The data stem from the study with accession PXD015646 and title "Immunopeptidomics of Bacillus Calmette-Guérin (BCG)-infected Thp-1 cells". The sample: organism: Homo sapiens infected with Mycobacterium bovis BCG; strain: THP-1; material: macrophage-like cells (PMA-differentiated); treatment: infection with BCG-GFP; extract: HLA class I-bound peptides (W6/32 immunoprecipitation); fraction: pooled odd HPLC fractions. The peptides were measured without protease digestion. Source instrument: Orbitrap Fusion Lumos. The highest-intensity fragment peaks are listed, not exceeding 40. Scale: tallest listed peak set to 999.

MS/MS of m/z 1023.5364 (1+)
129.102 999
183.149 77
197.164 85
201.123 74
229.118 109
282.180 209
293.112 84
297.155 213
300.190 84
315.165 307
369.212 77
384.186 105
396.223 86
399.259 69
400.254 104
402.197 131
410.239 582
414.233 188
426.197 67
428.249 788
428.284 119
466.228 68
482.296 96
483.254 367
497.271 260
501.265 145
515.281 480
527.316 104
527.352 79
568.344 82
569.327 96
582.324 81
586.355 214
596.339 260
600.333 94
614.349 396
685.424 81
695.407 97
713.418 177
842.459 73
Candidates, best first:
- DAKLSVVEY [very strong]
Mods: none; Elemental formula: C46H74N10O16; Monoisotopic mass: 1022.5284 Da; Error: +0.7 ppm; Matched intensity: 58%; Bond coverage: 6 of 8; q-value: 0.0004; Precursor neutral mass: 1022.529 Da
Annotation: 201.123 LS internal, 229.118 VE internal, 282.180 LSV-18 internal, 293.112 y2-18, 300.190 LSV internal, 315.165 b3, 399.259 LSVV internal, 400.254 a4, 410.239 b4-18, 428.249 b4, 428.284 KLSV internal, 497.271 b5-18, 515.281 b5, 586.355 a6, 596.339 b6-18, 614.349 b6, 685.424 a7, 695.407 b7-18, 713.418 b7, 842.459 b8